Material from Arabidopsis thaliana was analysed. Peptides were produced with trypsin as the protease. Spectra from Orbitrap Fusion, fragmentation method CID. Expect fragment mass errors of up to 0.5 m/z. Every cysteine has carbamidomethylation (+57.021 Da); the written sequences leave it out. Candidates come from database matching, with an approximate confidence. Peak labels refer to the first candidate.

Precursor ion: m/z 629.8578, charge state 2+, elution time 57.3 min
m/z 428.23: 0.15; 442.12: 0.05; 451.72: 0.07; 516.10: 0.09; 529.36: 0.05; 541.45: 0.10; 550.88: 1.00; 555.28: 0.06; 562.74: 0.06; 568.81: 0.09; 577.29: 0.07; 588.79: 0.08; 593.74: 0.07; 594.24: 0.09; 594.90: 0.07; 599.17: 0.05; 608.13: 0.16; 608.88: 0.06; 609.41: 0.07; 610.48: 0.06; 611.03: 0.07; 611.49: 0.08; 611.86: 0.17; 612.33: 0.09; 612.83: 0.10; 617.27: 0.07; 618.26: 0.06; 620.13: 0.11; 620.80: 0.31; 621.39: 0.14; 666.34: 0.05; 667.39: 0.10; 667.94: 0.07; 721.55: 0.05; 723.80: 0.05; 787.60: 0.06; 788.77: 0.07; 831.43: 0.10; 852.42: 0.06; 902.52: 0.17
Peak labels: {"y4": 428.23, "y5": 541.45, "y7": 787.60, "y10++": 550.88, "y11++": 594.24, "b8": 831.43, "parent-H2O++": 620.80}
Likeliest peptide: ASPSEFVIPLAK
Est. probability: 90%
Molecular formula: C59H95N13O17; Calculated monoisotopic mass: 1257.6969 Da; Precursor mass error: +3.3 ppm; Cleavages seen: 5 of 11; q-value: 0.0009; Neutral mass: 1257.701 Da; Order not fixed by the main ion series: P3-E5, F6-V7, P9-K12